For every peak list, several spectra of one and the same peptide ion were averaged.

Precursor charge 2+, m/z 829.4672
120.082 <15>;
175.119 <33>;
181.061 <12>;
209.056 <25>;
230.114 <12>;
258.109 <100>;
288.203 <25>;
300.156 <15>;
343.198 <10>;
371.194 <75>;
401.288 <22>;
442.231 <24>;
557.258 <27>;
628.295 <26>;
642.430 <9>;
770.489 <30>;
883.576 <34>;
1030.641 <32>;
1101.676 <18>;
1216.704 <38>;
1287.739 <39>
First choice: (+43.01)-DVIADAFLQQILLR 99%
Modified residues: carbamylation on the N-terminus
Chemical formula: C75H124N20O22
Bonds covered: 11 of 13
From protein: Isocitrate dehydrogenase [NADP] (icd, P08200)
Protein's organism: Escherichia coli
Residues the ladder does not order: D1-V2, Q10-I11
Annotation:
120.082 <15> "immonium F";
175.119 <33> "y1+";
181.061 <12> "?";
209.056 <25> "?";
230.114 <12> "a2+";
258.109 <100> "b2+";
288.203 <25> "y2+";
300.156 <15> "IAD internal";
343.198 <10> "a3+";
371.194 <75> "b3+";
401.288 <22> "y3+";
442.231 <24> "b4+";
557.258 <27> "b5+";
628.295 <26> "b6+";
642.430 <9> "y5+";
770.489 <30> "y6+";
883.576 <34> "y7+";
1030.641 <32> "y8+";
1101.676 <18> "y9+";
1216.704 <38> "y10+";
1287.739 <39> "y11+"

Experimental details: Sample from Escherichia coli. Method used for fragmentation: HCD.